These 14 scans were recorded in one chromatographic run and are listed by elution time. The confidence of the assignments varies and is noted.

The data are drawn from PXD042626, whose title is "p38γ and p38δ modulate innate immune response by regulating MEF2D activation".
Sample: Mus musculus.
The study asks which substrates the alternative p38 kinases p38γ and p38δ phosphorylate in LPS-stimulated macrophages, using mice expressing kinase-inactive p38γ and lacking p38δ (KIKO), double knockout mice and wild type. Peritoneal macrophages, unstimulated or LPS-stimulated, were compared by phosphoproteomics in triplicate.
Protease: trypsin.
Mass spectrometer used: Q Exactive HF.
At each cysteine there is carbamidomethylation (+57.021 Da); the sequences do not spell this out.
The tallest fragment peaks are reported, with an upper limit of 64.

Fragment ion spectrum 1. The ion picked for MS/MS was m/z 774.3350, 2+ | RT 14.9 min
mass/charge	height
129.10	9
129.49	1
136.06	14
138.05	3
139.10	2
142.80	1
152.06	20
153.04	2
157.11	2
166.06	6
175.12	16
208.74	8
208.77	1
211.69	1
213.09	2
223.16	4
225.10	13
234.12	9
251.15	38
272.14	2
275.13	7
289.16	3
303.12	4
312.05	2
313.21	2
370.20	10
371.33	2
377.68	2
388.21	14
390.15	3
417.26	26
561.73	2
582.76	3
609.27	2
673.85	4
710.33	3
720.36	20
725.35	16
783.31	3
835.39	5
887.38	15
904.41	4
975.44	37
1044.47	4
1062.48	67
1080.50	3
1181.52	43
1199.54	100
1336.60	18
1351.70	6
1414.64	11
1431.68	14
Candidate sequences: {"LHHSAS(+79.97)DTSDKNR": "probable", "LHHS(+79.97)ASDTSDKNR": "outside chance"}
Positional isomers that this scan does not fully resolve.
Share of listed intensity explained: 66%; Protein: Rho GTPase-activating protein 15 (Arhgap15, Q811M1)
Annotation, assuming the first: 157.11 = y1-H2O+; 175.12 = y1+; 223.16 = a2+; 225.10 = internal HS; 251.15 = b2+; 272.14 = y2-NH3+; 275.13 = internal HH; 289.16 = y2+; 370.20 = b3-H2O+; 388.21 = b3+; 417.26 = y3+; 720.36 = y6+; 725.35 = p-H3PO4++; 835.39 = y7+; 904.41 = y8-H3PO4+; 975.44 = y9-H3PO4+; 1062.48 = y10-H3PO4+; 1199.54 = y11-H3PO4+; 1336.60 = y12-H3PO4+

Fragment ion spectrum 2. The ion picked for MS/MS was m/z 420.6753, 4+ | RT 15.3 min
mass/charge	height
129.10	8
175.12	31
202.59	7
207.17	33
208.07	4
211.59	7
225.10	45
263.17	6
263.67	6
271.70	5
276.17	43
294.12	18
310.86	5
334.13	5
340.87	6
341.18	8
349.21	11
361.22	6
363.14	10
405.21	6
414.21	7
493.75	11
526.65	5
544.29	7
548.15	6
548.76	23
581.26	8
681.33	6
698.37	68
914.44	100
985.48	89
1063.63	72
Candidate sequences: {"SHS(+79.97)SSEASEHRETR": "favoured", "SHSS(+79.97)SEASEHRETR": "outside chance", "SHSSS(+79.97)EASEHRETR": "outside chance"}
Positional isomers that this scan does not fully resolve.
Protein: AHNAK nucleoprotein 2 (Ahnak2, A0A7N9VR94)
Annotation, assuming the first: 175.12 = y1+; 225.10 = b2+; 276.17 = y2+; 294.12 = b3-H3PO4+; 341.18 = y5-NH3++; 405.21 = y3+; 414.21 = y6++; 544.29 = y4-NH3+; 548.15 = b5-H2O+; 548.76 = y9-H2O++; 698.37 = y5+; 914.44 = y7+; 985.48 = y8+

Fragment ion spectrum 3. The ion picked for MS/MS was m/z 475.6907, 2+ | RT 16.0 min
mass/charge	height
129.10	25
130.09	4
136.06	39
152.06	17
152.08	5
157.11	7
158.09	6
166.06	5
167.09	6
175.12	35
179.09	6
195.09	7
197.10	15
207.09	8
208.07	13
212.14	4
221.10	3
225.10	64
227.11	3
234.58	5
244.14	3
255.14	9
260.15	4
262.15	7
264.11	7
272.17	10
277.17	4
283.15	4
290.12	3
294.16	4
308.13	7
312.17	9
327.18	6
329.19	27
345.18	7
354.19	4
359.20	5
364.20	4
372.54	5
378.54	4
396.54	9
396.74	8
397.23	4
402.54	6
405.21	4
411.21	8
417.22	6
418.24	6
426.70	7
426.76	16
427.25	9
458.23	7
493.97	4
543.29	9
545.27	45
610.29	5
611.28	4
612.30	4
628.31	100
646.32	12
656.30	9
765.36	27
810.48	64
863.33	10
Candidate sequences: {"SHT(+79.97)SEGPR": "secure"}
Share of listed intensity explained: 50%; Protein: Protein NDRG1 (Ndrg1, Q62433)
Annotation: 157.11 = y1-H2O+; 158.09 = y1-NH3+; 175.12 = y1+; 197.10 = a2+; 207.09 = b2-H2O+; 225.10 = b2+; 255.14 = y2-NH3+; 272.17 = y2+; 308.13 = b3-H3PO4+; 312.17 = y3-NH3+; 329.19 = y3+; 426.70 = p-H3PO4++; 458.23 = y4+; 545.27 = y5+; 628.31 = y6-H3PO4+; 765.36 = y7-H3PO4+; 863.33 = y7+

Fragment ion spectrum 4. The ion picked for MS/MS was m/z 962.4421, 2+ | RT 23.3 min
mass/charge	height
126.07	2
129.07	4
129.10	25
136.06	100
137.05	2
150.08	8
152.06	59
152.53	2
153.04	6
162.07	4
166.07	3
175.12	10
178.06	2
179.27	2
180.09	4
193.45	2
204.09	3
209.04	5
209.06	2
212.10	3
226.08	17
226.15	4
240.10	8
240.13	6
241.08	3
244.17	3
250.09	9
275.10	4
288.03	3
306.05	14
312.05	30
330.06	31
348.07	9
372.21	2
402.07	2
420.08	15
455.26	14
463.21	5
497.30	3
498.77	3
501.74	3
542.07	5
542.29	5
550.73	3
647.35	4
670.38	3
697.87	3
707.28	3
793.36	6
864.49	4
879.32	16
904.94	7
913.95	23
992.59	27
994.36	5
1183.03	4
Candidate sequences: {"TSEDTSSGS(+79.97)PPKKSPGGPK": "uncertain", "TSEDTSS(+79.97)GSPPKKSPGGPK": "outside chance", "T(+79.97)SEDTSSGSPPKKSPGGPK": "outside chance", "TSEDTS(+79.97)SGSPPKKSPGGPK": "outside chance"}
Positional isomers that this scan does not fully resolve.
Annotation, assuming the first: 129.10 = y1-H2O+; 226.15 = y2-H2O+; 244.17 = y2+; 455.26 = y5+; 542.29 = y6+; 670.38 = y7+; 992.59 = y10+

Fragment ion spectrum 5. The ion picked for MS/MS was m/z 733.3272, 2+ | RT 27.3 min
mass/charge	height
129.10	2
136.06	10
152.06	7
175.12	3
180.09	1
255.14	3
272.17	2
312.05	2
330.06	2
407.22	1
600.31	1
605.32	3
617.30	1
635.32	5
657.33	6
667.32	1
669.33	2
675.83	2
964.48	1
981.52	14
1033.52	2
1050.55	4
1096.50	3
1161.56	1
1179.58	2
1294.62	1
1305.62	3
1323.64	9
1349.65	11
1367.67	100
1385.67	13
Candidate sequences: {"TSES(+79.97)PARGPSGSPR": "favoured", "TS(+79.97)ESPARGPSGSPR": "outside chance", "T(+79.97)SESPARGPSGSPR": "outside chance"}
Positional isomers that this scan does not fully resolve.
Protein: Cytoplasmic dynein 1 light intermediate chain 2 (Dync1li2, Q6PDL0)
Annotation, assuming the first: 175.12 = y1+; 255.14 = y2-NH3+; 272.17 = y2+; 407.22 = y8++; 600.31 = y6+; 657.33 = y7+; 964.48 = y10-NH3+; 981.52 = y10+; 1050.55 = y11-H3PO4+; 1096.50 = b12-H3PO4+; 1179.58 = y12-H3PO4+

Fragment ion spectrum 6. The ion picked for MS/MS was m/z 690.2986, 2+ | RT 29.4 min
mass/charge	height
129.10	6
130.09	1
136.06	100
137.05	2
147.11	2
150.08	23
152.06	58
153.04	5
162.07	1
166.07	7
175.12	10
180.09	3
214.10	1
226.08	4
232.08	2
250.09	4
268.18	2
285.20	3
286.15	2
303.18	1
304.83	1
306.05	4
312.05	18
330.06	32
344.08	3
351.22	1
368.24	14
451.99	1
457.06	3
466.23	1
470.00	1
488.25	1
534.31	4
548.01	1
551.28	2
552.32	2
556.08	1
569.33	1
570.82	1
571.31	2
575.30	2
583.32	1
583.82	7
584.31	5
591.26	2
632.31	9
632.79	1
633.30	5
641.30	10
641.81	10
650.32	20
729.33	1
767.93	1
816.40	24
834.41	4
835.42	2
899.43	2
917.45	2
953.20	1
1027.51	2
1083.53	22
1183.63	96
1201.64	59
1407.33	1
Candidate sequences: {"KRT(+79.97)PS(+79.97)PSYQR": "probable"}
Share of listed intensity explained: 16%; Protein: Zinc finger CCCH domain-containing protein 13 (Zc3h13, E9Q784)
Annotation: 175.12 = y1+; 268.18 = b2-NH3+; 285.20 = b2+; 286.15 = y2-NH3+; 303.18 = y2+; 368.24 = b3-H3PO4+; 632.31 = y5-H2O+; 633.30 = y5-NH3+; 641.30 = p-H3PO4++; 650.32 = y5+; 816.40 = y7-H3PO4+

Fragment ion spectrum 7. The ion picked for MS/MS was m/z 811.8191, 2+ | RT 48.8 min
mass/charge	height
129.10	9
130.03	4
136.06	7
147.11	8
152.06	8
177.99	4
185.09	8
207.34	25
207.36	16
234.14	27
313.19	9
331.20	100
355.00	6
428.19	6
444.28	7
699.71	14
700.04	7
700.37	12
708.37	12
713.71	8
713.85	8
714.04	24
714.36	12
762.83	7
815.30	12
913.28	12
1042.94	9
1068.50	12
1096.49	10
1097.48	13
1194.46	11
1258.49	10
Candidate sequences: {"RS(+79.97)SDTCGS(+79.97)PALPSK": "uncertain", "RSS(+79.97)DTCGS(+79.97)PALPSK": "outside chance", "RSSDT(+79.97)CGS(+79.97)PALPSK": "outside chance"}
Positional isomers that this scan does not fully resolve.
Annotation, assuming the first: 129.10 = y1-H2O+; 147.11 = y1+; 185.09 = internal PS; 234.14 = y2+; 313.19 = y3-H2O+; 331.20 = y3+; 428.19 = b4-H3PO4+; 444.28 = y4+; 762.83 = p-H3PO4++; 913.28 = b8-H3PO4+; 1097.48 = y10+; 1194.46 = b11-H3PO4+

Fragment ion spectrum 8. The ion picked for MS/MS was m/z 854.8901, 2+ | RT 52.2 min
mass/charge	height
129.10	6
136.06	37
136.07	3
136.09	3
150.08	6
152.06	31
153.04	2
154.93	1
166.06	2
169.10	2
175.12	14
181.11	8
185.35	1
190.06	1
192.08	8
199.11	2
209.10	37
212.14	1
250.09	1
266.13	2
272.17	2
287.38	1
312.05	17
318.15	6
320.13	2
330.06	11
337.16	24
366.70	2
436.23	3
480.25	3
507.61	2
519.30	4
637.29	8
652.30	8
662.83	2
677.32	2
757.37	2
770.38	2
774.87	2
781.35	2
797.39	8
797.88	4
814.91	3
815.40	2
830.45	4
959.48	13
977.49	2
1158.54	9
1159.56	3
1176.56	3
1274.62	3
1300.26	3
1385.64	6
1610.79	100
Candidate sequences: {"AHQVTDES(+79.97)LESTRR": "probable", "AHQVTDESLES(+79.97)TRR": "outside chance"}
Positional isomers that this scan does not fully resolve.
Share of listed intensity explained: 29%; Protein: Synaptosomal-associated protein 23 (Snap23, O09044)
Annotation, assuming the first: 175.12 = y1+; 181.11 = a2+; 209.10 = b2+; 320.13 = b3-NH3+; 337.16 = b3+; 436.23 = b4+; 480.25 = y8-H3PO4++; 519.30 = y4+; 652.30 = b6+; 770.38 = y13-H3PO4++; 781.35 = b7+; 830.45 = y7-H3PO4+; 959.48 = y8-H3PO4+; 1274.62 = y11-H3PO4+

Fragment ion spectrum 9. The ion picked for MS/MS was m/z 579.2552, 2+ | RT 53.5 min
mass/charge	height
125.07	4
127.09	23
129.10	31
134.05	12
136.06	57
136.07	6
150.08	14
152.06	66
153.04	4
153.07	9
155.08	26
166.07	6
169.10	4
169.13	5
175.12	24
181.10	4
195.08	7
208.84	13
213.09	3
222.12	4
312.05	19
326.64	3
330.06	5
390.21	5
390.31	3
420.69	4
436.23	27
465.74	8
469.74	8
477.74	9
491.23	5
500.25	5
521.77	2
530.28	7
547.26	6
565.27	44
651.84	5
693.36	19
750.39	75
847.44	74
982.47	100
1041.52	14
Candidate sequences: {"(+42.01)-ST(+79.97)PGKENFR": "probable", "(+42.01)-S(+79.97)TPGKENFR": "outside chance"}
Positional isomers that this scan does not fully resolve.
Share of listed intensity explained: 36%; Protein: Importin subunit alpha-5 (Kpna1, Q60960)
Annotation, assuming the first: 175.12 = y1+; 213.09 = b2-H3PO4+; 436.23 = y3+; 465.74 = y8-H3PO4++; 547.26 = y4-H2O+; 565.27 = y4+; 693.36 = y5+; 750.39 = y6+; 847.44 = y7+

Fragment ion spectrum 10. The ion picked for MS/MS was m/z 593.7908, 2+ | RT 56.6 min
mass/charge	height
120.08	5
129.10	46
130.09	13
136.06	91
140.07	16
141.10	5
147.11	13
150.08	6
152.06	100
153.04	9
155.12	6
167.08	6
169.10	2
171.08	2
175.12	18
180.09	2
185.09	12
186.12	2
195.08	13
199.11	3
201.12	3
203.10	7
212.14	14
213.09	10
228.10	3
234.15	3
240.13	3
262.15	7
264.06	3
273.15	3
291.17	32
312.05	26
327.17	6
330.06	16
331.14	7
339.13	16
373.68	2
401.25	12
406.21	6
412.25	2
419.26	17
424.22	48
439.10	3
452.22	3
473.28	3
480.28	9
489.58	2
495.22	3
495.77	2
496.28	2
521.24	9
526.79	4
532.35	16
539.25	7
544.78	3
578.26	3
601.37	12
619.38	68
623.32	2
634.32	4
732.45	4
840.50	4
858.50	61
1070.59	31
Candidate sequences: {"ETGS(+79.97)LSLKGSK": "favoured", "ET(+79.97)GSLSLKGSK": "outside chance"}
Positional isomers that this scan does not fully resolve.
Protein: Serine/threonine-protein kinase 10 (Stk10, O55098)
Annotation, assuming the first: 129.10 = y1-H2O+; 130.09 = y1-NH3+; 147.11 = y1+; 203.10 = a2+; 213.09 = b2-H2O+; 234.15 = y2+; 273.15 = y3-H2O+; 291.17 = y3+; 401.25 = y4-H2O+; 419.26 = y4+; 480.28 = y10-H3PO4++; 532.35 = y5+; 601.37 = y6-H2O+; 619.38 = y6+; 858.50 = y9-H3PO4+

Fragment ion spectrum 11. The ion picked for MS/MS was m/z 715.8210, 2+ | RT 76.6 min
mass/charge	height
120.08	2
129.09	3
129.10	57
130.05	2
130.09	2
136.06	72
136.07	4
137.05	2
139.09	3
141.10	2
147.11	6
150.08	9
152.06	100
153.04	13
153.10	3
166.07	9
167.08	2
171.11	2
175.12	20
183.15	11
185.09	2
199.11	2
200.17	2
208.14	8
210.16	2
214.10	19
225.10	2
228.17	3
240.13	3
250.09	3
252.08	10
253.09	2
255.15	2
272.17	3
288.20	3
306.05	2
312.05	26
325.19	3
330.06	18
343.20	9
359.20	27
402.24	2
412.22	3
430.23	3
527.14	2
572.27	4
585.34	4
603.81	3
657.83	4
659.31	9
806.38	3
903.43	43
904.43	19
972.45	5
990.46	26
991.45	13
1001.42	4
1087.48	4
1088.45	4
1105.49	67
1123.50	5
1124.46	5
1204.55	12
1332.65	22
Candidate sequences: {"KVDSPFSSGS(+79.97)PSR": "favoured", "KVDSPFSS(+79.97)GSPSR": "outside chance"}
Positional isomers that this scan does not fully resolve.
Protein: 5'-AMP-activated protein kinase subunit gamma-2 (Prkag2, Q91WG5)
Annotation, assuming the first: 120.08 = immonium F; 175.12 = y1+; 200.17 = a2+; 210.16 = b2-H2O+; 228.17 = b2+; 325.19 = b3-H2O+; 343.20 = b3+; 359.20 = y3+; 402.24 = a4+; 412.22 = b4-H2O+; 430.23 = b4+; 572.27 = y6-H3PO4+; 659.31 = y7-H3PO4+; 806.38 = y8-H3PO4+; 903.43 = y9-H3PO4+; 990.46 = y10-H3PO4+; 1001.42 = y9+; 1088.45 = y10+; 1105.49 = y11-H3PO4+; 1204.55 = y12-H3PO4+

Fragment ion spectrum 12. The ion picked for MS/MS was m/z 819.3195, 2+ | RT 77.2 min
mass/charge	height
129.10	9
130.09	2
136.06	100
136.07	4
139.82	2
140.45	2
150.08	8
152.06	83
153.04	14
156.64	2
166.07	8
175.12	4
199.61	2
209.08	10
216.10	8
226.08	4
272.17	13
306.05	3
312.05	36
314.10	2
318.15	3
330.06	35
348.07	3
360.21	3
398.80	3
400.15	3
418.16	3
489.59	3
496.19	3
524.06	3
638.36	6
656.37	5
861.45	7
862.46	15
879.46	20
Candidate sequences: {"SQDSY(+79.97)PGS(+79.97)PSLSPR": "uncertain", "SQDS(+79.97)YPGS(+79.97)PSLSPR": "outside chance", "SQDSY(+79.97)PGSPSLS(+79.97)PR": "outside chance", "SQDS(+79.97)YPGSPSLS(+79.97)PR": "outside chance"}
Positional isomers that this scan does not fully resolve.
Protein: Ran-binding protein 10 (Ranbp10, Q6VN19)
Annotation, assuming the first: 136.07 = immonium Y; 175.12 = y1+; 216.10 = b2+; 272.17 = y2+; 314.10 = b3-NH3+; 400.15 = b4-H2O+; 418.16 = b4+; 638.36 = y6-H2O+; 656.37 = y6+; 879.46 = y9-H3PO4+

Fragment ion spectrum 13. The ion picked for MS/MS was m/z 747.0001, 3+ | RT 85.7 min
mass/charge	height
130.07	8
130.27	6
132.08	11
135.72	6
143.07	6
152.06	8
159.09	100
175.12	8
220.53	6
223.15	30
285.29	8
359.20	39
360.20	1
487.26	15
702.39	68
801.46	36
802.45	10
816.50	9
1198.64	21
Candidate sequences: {"ATWGDGGDNS(+79.97)PSNVVSKQPSR": "favoured", "AT(+79.97)WGDGGDNSPSNVVSKQPSR": "outside chance"}
Positional isomers that this scan does not fully resolve.
Protein: Synaptosomal-associated protein 23 (Snap23, O09044)
Annotation, assuming the first: 159.09 = immonium W; 175.12 = y1+; 359.20 = y3+; 487.26 = y4+; 702.39 = y6+; 801.46 = y7+; 1198.64 = y11+

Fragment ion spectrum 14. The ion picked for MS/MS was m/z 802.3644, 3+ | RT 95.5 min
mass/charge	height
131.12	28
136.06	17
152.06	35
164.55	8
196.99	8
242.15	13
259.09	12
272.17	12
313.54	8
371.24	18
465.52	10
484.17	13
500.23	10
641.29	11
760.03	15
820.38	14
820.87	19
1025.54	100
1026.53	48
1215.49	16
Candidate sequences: {"LQEEVPS(+79.97)EEQMPQEKGDVPR": "probable"}
Share of listed intensity explained: 37%; Protein: Golgi membrane protein 1 (Golm1, Q91XA2)
Annotation: 242.15 = b2+; 272.17 = y2+; 371.24 = y3+; 500.23 = b4+; 1025.54 = y9+